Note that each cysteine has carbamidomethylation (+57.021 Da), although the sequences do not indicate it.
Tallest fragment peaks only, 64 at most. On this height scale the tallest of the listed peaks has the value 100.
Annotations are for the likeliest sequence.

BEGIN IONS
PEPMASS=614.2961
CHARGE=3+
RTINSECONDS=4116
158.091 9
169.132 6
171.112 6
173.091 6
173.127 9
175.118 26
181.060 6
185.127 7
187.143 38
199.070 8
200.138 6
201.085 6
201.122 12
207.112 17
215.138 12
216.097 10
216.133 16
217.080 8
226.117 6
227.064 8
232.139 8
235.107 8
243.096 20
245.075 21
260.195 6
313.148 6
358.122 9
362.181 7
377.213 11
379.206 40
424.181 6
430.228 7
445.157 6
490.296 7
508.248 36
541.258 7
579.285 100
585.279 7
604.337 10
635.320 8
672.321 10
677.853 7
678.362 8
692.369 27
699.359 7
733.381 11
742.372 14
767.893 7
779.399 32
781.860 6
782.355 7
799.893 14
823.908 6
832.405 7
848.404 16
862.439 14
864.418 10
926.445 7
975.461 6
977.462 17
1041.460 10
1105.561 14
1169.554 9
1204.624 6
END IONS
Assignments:
| m/z | ion |
|---|---|
| 175.118 | y1+ +R |
| 232.139 | y2+ +G |
| 379.206 | y3+ +F |
| 508.248 | y4+ +E |
| 579.285 | y5+ +A |
| 692.369 | y6+ +L |
| 779.399 | y7+ +S |
| 1041.460 | y9+ +DM[Oxidation] |
| 1169.554 | y10+ +K |
| 585.279 | y10++ |
| 742.372 | y13++ +SKV |
| 799.893 | y14++ +D |
| 864.418 | y15++ +E |
| 243.096 | b2+ +[Acetyl]-AE |
| 358.122 | b3+ +D |
| 445.157 | b4+ +S |
| 672.321 | b6+ +KV |
| 158.091 | y1-NH3+ |
| 362.181 | y3-NH3+ |
| 862.439 | y8-CH4SO+ |
| 977.462 | y9-CH4SO+ |
| 1105.561 | y10-CH4SO+ |
| 1204.624 | y11-CH4SO+ |
| 767.893 | y14-CH4SO++ |
| 173.091 | internal-AE-CO |
| 173.127 | internal-SL-CO |
| 185.127 | internal-LA |
| 201.085 | internal-AE |
| 201.122 | internal-SL |
| 216.133 | internal-SK |
| 217.080 | internal-ED-CO |
| 227.064 | internal-ED-H2O |
| 245.075 | internal-ED |
| 430.228 | internal-DSKV |
Leading candidate: [Acetyl]-AEDSKVKDM[Oxidation]SLAEFGR (prob. 0.99)
Mods: acetylation on the N-terminus and oxidation on M9 | Formula: C77H125N21O29S | Precursor error: -0.4 ppm | Matched intensity: 67% | Bonds covered: 13 of 15 | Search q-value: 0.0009 | Measured neutral mass: 1839.866 Da | Residues the ladder does not order: K5-V6, D8-M9

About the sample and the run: Cleavage enzyme: trypsin. The instrument in this experiment was Q Exactive.